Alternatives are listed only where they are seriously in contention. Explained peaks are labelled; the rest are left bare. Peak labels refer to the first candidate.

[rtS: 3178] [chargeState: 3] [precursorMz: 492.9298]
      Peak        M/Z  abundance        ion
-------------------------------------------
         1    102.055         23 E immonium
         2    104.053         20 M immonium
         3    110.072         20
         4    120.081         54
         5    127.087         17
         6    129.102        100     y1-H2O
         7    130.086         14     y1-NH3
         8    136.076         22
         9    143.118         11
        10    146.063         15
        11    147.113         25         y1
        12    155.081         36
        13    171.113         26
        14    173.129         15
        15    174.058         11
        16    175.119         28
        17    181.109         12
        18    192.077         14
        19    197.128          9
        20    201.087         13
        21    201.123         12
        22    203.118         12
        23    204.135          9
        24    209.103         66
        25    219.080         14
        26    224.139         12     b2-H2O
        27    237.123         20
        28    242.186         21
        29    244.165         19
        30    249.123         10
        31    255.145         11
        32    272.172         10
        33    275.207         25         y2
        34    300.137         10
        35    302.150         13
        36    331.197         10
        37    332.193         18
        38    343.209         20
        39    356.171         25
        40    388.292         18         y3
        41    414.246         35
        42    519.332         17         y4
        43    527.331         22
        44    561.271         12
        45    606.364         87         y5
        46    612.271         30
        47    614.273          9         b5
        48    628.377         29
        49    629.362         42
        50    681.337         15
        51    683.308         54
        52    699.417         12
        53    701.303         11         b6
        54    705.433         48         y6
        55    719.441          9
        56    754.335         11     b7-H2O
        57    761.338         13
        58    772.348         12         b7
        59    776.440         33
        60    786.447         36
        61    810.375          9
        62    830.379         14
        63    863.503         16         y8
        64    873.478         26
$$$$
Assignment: [Acetyl]-AKDEQSAVSMLKK
Conf.: likely, 80%
Runners-up: other, unlikely, 20%
Neutral mass: 1475.768 Da

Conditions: Taxon: Mus musculus. Recorded for this sample: material: whole brain lysate immunoprecipitate; treatment: anti-Gαo IP, GTPγS; dose: 100 µM nucleotide; extract: gel plug in-gel tryptic digest. Protease for the digest: trypsin. Recorded with HCD fragmentation (instrument: Q Exactive Plus).